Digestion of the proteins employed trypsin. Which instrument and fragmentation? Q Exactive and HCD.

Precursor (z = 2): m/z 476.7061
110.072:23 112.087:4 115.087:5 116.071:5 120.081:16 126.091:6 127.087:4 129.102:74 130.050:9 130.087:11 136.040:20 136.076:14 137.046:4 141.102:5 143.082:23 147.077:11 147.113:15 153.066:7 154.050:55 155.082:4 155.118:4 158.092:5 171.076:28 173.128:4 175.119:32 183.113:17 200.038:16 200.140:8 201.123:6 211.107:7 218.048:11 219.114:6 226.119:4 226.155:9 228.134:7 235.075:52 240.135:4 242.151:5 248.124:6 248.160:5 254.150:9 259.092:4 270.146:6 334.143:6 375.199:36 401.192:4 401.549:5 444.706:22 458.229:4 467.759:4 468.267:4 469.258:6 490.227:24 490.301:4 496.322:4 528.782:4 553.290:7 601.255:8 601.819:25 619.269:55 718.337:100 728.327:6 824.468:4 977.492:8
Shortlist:
1. SM(ox)VEDAER - almost certain, 99%
Mods: oxidation on M2
Monoisotopic mass: 951.3968 Da
Backbone bonds with an ion: 5 of 7
Precursor neutral mass: 951.398 Da
Residues whose order the peaks leave open: S1-M2, A6-E7
Fragment matches: 718.34 (y6), 619.27 (y5), 235.08 (b2), 375.20 (y3), 175.12 (y1), 171.08 (b2-CH4SO), 490.23 (y4), 444.71 (prec-CH4SO++), 601.26 (y5-H2O), 270.15 (b3-CH4SO), 334.14 (b3), 158.09 (y1-NH3), 112.09 (imm. R-NH3)